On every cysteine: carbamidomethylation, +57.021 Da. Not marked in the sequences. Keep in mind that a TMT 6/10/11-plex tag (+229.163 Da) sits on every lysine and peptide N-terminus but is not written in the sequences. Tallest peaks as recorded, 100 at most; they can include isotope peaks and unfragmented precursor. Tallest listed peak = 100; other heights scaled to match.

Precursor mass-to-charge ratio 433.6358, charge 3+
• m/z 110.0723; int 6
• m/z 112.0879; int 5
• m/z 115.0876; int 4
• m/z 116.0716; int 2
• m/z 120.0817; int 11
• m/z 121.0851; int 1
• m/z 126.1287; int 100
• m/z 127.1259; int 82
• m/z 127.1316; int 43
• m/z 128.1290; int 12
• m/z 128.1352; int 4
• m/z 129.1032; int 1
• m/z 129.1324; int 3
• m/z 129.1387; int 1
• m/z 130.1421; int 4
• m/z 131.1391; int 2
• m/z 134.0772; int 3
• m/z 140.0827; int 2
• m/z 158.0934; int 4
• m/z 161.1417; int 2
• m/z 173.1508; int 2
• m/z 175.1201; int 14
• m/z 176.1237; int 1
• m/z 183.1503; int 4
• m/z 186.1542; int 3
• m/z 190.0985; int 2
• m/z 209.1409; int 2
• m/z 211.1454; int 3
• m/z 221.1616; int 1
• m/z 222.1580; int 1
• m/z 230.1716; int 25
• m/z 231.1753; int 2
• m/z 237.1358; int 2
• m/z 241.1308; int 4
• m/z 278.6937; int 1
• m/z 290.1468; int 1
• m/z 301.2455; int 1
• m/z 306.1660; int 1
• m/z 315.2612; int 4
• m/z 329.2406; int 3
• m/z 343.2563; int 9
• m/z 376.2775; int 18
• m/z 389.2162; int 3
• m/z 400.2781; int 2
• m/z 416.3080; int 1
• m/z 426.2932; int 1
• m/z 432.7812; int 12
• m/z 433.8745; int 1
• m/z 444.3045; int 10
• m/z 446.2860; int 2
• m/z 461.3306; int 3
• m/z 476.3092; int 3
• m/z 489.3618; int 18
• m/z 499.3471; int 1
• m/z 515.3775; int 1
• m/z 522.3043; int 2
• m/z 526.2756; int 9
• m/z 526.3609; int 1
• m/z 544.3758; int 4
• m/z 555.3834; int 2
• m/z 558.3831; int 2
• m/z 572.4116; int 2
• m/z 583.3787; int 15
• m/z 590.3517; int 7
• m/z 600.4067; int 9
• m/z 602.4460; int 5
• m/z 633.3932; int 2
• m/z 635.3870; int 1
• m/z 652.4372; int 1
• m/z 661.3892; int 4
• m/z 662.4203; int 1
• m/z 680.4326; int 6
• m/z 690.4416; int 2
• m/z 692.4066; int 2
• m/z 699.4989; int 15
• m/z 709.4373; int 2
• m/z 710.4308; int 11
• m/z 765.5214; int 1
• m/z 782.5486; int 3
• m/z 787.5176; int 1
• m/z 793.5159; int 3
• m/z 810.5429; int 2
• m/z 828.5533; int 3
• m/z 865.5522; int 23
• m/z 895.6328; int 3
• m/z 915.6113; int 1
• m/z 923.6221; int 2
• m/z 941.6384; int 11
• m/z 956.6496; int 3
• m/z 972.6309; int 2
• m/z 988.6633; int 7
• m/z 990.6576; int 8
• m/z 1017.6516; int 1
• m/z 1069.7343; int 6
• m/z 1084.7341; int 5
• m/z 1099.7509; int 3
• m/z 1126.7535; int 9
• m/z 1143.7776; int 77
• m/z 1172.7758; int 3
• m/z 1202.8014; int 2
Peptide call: LTRPLLK - secure, 99%
Monoisotopic mass: 1297.8851 Da
Error: +0.3 ppm
Matched intensity: 56%
Backbone bonds with an ion: 6 of 6
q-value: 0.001
Source protein: NADH-quinone oxidoreductase (nuoG, Q0KCS4)
Protein positions: 274-280
Protein's organism: Cupriavidus necator
Residues whose order the peaks leave open: none
Annotated peaks: 126.13 tag reporter; 127.13 tag reporter; 127.13 tag reporter; 230.17 cleaved tag; 489.36 y2; 376.28 y1; 583.38 b3-NH3; 699.50 y4; 128.13 tag reporter; 444.30 b2; 343.26 b1; 600.41 b3; 680.43 b4-NH3; 112.09 Imm-R-NH3; 602.45 y3; 128.14 tag reporter; 315.26 a1; 130.14 tag reporter; 895.63 a6; 793.52 b5-NH3; 956.65 y6; 129.13 tag reporter; 782.55 a5; 131.14 tag reporter; 572.41 a3; 231.18 cleaved tag isotope; 810.54 b5; 923.62 b6; 129.14 tag reporter; 416.31 a2; 426.29 b2-H2O

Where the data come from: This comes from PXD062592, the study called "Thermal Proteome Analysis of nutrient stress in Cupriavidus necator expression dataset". The material is from Cupriavidus necator H16. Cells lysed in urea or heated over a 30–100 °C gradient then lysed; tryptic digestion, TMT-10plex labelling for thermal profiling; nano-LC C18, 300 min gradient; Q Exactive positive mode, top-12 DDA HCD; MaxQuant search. Protease used: trypsin. Instrument | Q Exactive. The peak lists were processed by MaxQuant, which moves fragments of known charge to their 1+ m/z.